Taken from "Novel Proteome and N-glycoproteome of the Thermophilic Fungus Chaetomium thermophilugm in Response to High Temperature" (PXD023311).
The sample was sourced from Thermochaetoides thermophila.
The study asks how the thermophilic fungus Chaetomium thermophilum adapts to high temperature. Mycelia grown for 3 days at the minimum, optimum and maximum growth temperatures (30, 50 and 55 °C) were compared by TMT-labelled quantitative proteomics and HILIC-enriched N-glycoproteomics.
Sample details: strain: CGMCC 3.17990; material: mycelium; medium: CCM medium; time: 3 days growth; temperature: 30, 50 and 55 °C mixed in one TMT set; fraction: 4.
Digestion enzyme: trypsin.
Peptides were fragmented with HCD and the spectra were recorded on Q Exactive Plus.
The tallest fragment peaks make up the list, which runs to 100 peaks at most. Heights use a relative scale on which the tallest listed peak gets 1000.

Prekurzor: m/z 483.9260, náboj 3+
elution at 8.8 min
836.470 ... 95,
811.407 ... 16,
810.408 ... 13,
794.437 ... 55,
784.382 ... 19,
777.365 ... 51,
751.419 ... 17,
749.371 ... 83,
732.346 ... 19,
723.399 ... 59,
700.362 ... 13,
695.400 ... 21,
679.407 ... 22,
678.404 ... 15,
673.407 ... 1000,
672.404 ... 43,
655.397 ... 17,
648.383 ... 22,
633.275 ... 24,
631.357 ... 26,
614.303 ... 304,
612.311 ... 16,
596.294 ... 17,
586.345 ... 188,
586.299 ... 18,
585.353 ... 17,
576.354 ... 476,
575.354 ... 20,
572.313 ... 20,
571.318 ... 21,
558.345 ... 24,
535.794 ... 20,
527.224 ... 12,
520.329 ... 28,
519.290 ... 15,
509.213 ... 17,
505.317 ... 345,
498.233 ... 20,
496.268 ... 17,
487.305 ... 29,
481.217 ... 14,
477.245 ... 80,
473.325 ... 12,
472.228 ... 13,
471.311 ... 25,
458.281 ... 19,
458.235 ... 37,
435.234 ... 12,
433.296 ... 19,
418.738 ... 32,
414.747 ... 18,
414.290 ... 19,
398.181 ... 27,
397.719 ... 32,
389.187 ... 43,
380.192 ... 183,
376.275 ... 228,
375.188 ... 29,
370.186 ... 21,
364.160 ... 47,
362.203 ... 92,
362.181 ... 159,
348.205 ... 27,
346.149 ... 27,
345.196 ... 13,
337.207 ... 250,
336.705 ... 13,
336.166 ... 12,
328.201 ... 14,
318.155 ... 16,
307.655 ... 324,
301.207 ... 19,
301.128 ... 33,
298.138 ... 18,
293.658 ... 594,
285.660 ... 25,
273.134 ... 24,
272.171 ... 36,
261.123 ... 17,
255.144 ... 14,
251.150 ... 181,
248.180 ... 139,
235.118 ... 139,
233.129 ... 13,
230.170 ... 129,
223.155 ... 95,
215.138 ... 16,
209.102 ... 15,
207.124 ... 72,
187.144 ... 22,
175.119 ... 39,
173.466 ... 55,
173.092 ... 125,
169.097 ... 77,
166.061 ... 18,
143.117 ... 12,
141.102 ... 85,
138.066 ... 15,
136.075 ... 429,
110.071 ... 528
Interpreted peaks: 376.275 y1, 505.317 y2, 576.354 y3, 673.407 y4, 337.207 y4²⁺, 836.470 y5, 418.738 y5²⁺, 535.794 y7²⁺, 251.150 b2, 380.192 b3, 477.245 b4, 614.303 b5, 307.655 b5²⁺, 777.365 b6, 389.187 b6²⁺, 487.305 y2-H2O, 558.345 y3-H2O, 655.397 y4-H2O, 328.201 y4-H2O²⁺, 362.181 b3-H2O, 596.294 b5-H2O, 223.155 a2, 749.371 a6, 141.102 int PA-CO, 169.097 int PA, 207.124 int PH-CO, 233.129 int YP-CO, 235.118 int PH, 261.123 int YP, 273.134 int HY-CO, 298.138 int PAE, 301.128 int HY, 346.149 int EPH-H2O, 364.160 int EPH, 398.181 int PHY, 527.224 int EPHY, 110.071 imm(H), 136.075 imm(Y), 230.170 intact tag
Potential peptides: {"HLEPHYPAEK(tmt)": "near certain"}
Modifications: a TMT 6/10/11-plex tag on K10
Monoisotopic mass: 1448.7615 Da
Precursor error: -3.7 ppm
Matched intensity: 71%
Bonds covered: 8 of 9
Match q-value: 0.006
From protein: 2-methylcitrate dehydratase-like protein (CTHT_0013170, G0S1D1)
Residues the ladder does not order: H1-L2